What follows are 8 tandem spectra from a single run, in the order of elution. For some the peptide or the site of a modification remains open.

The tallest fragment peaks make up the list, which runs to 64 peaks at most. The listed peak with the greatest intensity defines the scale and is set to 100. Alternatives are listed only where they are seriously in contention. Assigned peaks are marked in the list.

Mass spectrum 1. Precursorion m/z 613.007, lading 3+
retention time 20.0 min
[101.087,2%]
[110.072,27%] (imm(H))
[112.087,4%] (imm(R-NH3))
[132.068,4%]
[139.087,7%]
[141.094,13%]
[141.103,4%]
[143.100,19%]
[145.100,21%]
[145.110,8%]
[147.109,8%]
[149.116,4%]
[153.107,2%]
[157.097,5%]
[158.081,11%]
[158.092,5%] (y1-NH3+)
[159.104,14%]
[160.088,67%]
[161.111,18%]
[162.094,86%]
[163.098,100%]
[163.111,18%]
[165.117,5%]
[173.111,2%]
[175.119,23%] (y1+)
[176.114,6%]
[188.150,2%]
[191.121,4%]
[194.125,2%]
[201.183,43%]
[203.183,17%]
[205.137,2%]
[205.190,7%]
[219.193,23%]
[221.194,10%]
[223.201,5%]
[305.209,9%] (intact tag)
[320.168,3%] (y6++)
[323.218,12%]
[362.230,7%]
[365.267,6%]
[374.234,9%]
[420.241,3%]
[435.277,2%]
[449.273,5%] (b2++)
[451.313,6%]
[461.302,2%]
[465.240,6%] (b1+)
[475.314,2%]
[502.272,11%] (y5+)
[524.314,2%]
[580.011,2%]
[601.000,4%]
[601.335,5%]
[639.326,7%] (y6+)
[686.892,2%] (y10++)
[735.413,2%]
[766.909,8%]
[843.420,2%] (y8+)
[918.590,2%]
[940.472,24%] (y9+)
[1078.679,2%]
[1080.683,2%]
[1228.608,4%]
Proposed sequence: [+304.2054]-C[+57.0215]K[+304.2054]PGFHGQAAR
Match probability: 85%
From protein: Laminin subunit beta-2 (LAMB2, P55268)
Organism: Homo sapiens
Observed mass: 1835.999 Da
Peptide ends: one end was not made by the enzyme
Order not fixed by the main ion series: G4-F5, G7-A10

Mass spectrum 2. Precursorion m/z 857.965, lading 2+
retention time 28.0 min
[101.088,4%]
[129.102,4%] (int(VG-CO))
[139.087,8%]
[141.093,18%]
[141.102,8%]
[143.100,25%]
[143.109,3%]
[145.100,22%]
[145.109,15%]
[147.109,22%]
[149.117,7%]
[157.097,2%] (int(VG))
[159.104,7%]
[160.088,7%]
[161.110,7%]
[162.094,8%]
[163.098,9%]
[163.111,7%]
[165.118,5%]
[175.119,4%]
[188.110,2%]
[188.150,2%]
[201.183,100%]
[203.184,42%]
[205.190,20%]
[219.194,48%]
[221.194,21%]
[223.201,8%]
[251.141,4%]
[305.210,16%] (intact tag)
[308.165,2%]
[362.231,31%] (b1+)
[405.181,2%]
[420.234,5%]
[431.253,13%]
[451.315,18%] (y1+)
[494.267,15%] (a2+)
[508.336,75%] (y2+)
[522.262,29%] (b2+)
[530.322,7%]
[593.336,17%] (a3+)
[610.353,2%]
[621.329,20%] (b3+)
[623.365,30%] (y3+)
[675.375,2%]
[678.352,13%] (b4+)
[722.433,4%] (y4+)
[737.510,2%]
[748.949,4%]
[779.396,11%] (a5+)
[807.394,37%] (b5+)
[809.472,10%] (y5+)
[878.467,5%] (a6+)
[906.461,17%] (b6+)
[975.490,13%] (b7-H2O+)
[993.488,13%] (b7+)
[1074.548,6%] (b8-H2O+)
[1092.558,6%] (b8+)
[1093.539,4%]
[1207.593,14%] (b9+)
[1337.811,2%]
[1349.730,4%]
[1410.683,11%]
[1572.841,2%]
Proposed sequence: [+304.2054]-GC[+57.0215]VGEVSVN[+0.9840]GK[+304.2054]
Match probability: 99%
From protein: Basement membrane-specific heparan sulfate proteoglycan core protein (HSPG2, P98160)
Organism: Homo sapiens
Observed mass: 1713.915 Da
Order not fixed by the main ion series: none

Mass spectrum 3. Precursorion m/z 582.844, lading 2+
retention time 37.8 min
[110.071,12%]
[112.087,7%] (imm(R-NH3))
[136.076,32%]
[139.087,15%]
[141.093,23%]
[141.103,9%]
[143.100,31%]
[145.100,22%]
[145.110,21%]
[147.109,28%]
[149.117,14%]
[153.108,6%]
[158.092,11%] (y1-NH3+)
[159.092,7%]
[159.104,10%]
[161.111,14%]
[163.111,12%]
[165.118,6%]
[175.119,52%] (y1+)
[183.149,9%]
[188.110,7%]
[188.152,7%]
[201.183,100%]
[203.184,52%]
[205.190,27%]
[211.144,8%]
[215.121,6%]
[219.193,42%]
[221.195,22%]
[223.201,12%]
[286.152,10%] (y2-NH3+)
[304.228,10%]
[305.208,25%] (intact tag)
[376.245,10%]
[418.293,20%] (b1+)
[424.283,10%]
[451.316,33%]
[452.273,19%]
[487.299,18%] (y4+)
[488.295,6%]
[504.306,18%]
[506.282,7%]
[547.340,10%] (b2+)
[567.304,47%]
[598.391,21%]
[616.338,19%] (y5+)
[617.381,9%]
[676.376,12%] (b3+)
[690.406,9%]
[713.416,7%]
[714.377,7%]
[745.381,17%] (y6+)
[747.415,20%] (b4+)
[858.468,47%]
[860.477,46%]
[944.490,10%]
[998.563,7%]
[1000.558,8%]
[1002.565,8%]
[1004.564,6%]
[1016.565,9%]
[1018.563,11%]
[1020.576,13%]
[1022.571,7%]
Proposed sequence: [+304.2054]-LEEALQR via the M+2 peak
Match probability: 98%
Observed mass: 1163.673 Da (M+2 peak)
Order not fixed by the main ion series: L5-Q6

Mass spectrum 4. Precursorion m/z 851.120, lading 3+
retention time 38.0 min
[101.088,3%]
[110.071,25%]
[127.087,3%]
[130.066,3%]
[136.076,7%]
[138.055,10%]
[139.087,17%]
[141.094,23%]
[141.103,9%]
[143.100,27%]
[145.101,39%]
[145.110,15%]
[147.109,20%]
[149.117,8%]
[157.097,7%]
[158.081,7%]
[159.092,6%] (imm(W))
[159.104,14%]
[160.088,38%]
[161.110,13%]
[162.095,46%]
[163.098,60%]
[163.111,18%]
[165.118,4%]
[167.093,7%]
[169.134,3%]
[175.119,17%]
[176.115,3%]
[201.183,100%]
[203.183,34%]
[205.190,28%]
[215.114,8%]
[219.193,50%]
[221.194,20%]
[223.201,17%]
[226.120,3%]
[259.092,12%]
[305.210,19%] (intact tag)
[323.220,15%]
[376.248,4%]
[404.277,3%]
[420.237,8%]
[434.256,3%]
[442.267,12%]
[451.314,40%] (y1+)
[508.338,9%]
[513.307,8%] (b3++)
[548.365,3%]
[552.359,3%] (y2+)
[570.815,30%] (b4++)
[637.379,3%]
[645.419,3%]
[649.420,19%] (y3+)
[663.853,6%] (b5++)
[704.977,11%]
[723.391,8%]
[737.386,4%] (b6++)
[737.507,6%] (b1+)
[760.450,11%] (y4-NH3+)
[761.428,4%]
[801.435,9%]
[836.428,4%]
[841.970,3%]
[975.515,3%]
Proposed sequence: [+304.2054]-K[+304.2054]QC[+57.0215]DWFQGDQPTK[+304.2054] via the M+1 peak
Match probability: 85%
From protein: Collagen alpha-3(VI) chain (COL6A3, P12111)
Organism: Homo sapiens
Observed mass: 2550.338 Da (M+1 peak)
Order not fixed by the main ion series: Q2-C3, Q7-Q10

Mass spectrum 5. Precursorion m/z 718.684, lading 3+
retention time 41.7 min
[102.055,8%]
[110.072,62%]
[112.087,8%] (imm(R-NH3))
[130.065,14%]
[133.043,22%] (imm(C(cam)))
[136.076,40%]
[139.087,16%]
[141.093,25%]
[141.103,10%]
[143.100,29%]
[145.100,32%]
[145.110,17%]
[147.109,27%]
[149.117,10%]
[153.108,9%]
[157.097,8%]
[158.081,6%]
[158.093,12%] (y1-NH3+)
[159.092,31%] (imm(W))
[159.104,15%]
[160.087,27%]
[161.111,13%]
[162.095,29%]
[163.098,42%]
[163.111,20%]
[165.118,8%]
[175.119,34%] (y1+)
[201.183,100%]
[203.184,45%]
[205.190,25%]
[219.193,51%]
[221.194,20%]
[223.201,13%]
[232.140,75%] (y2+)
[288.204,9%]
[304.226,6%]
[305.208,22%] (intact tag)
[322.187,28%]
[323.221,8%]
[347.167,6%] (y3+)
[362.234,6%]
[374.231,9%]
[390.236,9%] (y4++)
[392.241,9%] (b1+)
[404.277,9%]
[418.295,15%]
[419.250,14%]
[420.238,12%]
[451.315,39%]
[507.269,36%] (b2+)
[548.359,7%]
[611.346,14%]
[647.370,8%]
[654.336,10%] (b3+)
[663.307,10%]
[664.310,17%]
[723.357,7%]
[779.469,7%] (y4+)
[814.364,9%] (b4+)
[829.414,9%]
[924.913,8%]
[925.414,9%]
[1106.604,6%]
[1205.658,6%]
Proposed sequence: [+304.2054]-SDFC[+57.0215]WC[+57.0215]VDK[+304.2054]DGR via the M+1 peak
Match probability: 99%
From protein: Nidogen-2 (NID2, Q14112)
Organism: Homo sapiens
Observed mass: 2153.030 Da (M+1 peak)
Order not fixed by the main ion series: W5-D8

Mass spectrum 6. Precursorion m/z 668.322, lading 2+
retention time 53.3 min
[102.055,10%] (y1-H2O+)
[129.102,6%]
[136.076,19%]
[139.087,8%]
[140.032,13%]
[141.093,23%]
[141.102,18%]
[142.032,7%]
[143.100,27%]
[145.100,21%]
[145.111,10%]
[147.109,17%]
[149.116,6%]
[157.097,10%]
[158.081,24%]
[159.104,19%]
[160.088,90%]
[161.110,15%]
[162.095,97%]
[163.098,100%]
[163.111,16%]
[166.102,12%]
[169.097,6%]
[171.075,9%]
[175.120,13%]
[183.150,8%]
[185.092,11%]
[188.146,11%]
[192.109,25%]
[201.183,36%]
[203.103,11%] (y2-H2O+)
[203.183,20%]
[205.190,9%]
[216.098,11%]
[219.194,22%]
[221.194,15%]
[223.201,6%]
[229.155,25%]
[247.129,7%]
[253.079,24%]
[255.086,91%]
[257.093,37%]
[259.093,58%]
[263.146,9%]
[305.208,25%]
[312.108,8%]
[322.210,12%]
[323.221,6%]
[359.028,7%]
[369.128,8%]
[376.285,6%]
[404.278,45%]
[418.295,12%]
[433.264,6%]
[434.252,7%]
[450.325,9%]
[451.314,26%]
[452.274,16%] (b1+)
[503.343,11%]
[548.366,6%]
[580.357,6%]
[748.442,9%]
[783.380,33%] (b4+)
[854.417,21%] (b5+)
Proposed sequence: [+304.2054]-FSEDAFNTT
Match probability: 30%
Observed mass: 1334.629 Da

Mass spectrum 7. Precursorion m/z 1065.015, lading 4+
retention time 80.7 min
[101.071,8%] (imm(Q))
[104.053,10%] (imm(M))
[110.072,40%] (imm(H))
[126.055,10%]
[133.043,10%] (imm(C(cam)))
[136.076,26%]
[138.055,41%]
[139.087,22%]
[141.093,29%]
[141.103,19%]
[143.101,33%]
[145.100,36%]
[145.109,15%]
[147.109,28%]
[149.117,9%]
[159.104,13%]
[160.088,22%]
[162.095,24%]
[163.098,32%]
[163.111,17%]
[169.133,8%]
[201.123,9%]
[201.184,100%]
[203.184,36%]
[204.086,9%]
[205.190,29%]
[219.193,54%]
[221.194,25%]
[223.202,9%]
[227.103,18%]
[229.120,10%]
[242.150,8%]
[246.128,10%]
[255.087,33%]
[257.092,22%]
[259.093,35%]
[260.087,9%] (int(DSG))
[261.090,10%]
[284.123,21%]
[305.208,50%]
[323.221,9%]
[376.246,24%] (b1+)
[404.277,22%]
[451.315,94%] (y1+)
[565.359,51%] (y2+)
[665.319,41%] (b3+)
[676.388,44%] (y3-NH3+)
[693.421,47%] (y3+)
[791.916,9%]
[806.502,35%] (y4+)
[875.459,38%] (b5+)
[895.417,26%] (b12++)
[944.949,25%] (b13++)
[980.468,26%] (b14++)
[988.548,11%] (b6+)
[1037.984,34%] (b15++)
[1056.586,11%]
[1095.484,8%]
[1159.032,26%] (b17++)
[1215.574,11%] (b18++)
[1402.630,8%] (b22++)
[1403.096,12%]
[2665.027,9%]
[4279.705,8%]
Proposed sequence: [+304.2054]-AC[+57.0215]EPIIQNFC[+57.0215]HDVADNQIDSGDLMEC[+57.0215]LIQNK[+304.2054] via the M+1 peak
Match probability: 99%
From protein: Golgi apparatus protein 1 (GLG1, Q92896)
Organism: Homo sapiens
Observed mass: 4256.031 Da (M+1 peak)
Order not fixed by the main ion series: C2-E3, P4-I5, Q7-D12, N16-Q17, D19-D22, L23-L27

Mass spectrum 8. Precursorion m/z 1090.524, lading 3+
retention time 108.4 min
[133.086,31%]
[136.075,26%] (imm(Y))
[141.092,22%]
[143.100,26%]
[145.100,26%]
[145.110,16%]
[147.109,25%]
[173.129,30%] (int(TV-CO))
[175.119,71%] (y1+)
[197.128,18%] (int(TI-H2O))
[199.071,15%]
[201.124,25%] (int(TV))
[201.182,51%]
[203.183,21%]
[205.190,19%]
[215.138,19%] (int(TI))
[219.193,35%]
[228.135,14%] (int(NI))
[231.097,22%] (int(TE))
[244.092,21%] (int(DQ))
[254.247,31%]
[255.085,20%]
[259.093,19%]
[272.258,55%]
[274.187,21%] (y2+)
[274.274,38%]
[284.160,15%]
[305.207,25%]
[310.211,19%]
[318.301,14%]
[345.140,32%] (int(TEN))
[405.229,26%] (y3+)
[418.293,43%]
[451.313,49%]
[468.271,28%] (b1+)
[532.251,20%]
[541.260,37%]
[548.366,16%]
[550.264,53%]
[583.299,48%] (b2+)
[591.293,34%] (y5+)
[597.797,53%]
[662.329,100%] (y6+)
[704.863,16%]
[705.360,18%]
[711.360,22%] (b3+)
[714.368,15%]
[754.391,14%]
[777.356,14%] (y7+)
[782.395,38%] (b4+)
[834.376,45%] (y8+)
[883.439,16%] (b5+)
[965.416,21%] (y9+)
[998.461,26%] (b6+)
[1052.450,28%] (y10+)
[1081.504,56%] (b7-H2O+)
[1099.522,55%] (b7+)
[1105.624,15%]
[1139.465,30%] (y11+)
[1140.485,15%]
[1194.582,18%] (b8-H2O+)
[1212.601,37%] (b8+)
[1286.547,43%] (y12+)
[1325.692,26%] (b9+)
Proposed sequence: [+304.2054]-YDQATDTILTVTENIFSSMGDAGEMVR via the M+1 peak
Match probability: 95%
From protein: Talin-1 (TLN1, Q9Y490)
Organism: Homo sapiens
Observed mass: 3268.550 Da (M+1 peak)
Order not fixed by the main ion series: T10-I15, G23-E24

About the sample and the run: The biological source of the sample is Homo sapiens. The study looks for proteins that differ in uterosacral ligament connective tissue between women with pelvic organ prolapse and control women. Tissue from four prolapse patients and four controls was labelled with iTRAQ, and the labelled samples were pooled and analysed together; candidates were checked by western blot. Sample conditions: material: uterosacral ligament connective tissue. Digestion enzyme: trypsin. Spectra were acquired on Q Exactive.